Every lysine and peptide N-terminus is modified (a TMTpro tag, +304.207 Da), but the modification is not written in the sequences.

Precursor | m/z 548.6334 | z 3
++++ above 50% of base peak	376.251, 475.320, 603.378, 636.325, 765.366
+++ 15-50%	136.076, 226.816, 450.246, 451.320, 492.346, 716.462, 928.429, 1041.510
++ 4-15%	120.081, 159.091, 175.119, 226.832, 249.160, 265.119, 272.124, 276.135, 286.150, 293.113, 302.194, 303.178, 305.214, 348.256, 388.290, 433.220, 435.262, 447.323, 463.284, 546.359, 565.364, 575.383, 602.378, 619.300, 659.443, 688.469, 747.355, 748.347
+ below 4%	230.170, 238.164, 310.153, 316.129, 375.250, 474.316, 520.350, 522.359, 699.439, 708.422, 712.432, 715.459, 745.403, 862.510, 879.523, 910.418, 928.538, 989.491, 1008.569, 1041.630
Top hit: AVQLYEWFQR - 0.99
Precursor mass error: -0.5 ppm
Share of listed intensity explained: 78%
Backbone bonds with an ion: 9 of 9
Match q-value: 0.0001
Measured neutral mass: 1642.878 Da
Residues whose order the peaks leave open: none
Ions assigned: 175.119 y1, 303.178 y2, 450.246 y3, 636.325 y4, 765.366 y5, 928.429 y6, 1041.510 y7, 376.251 b1, 475.320 b2, 603.378 b3, 716.462 b4, 879.523 b5, 1008.569 b6, 286.150 y2-NH3, 433.220 y3-NH3, 619.300 y4-NH3, 310.153 y4-NH3++, 747.355 y5-H2O, 748.347 y5-NH3, 910.418 y6-H2O, 699.439 b4-NH3, 348.256 a1, 447.323 a2, 575.383 a3, 688.469 a4, 265.119 int(YE-CO), 276.135 int(FQ), 293.113 int(YE), 316.129 int(EW), 120.081 immonium F, 136.076 immonium Y, 159.091 immonium W, 305.214 intact tag

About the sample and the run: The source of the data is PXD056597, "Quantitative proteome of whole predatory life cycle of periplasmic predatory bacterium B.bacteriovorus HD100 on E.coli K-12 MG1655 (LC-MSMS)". The sample originates from Bdellovibrio bacteriovorus HD100. Sample details: strain: HD100 and K-12 MG1655; material: cell pellet; genotype: wild type; medium: Ca/HEPES buffer. The sample was digested using trypsin. The mass spectrometer used for acquisition was Orbitrap Fusion Lumos.